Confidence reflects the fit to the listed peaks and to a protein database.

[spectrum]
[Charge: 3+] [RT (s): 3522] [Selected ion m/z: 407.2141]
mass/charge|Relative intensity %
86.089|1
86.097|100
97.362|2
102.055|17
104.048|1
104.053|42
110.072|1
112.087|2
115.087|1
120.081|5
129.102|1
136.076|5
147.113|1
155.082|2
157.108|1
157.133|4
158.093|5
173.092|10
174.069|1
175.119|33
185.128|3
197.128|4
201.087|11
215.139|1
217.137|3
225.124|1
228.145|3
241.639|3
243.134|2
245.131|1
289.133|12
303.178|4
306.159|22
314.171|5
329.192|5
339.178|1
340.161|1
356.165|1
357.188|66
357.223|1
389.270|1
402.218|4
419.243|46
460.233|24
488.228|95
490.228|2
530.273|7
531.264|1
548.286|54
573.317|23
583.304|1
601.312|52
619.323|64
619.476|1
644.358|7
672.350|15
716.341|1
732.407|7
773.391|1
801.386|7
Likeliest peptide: RAEMLAELMR - 99%
Modified residues: none
Matched intensity: 95%
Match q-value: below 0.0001
Measured neutral mass: 1218.620 Da
Order taken from the database: R1-A2
Labelled peaks: 175.119 is y1+, 306.159 is y2+, 419.243 is y3+, 548.286 is y4+, 619.323 is y5+, 732.407 is y6+, 228.145 is b2+, 357.188 is b3+, 488.228 is b4+, 601.312 is b5+, 672.350 is b6+, 801.386 is b7+, 157.108 is y1-H2O+, 158.093 is y1-NH3+, 289.133 is y2-NH3+, 402.218 is y3-NH3+, 530.273 is y4-H2O+, 531.264 is y4-NH3+, 339.178 is b3-H2O+, 340.161 is b3-NH3+, 583.304 is b5-H2O+, 329.192 is a3+, 460.233 is a4+, 573.317 is a5+, 644.358 is a6+, 157.133 is int LA-CO, 173.092 is int AE-CO, 185.128 is int LA, 201.087 is int AE, 215.139 is int EL-CO, 217.137 is int ML-CO, 225.124 is int EL-H2O, 243.134 is int EL, 245.131 is int ML, 314.171 is int LAE, 86.097 is Imm-L/I, 102.055 is Imm-E, 104.053 is Imm-M, 112.087 is Imm-R-NH3

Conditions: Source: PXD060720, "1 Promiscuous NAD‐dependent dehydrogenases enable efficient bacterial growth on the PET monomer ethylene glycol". Sample from Paracoccus denitrificans SD1. The protein sample was treated with trypsin for digestion. Run on Orbitrap Exploris 480, fragmented with HCD.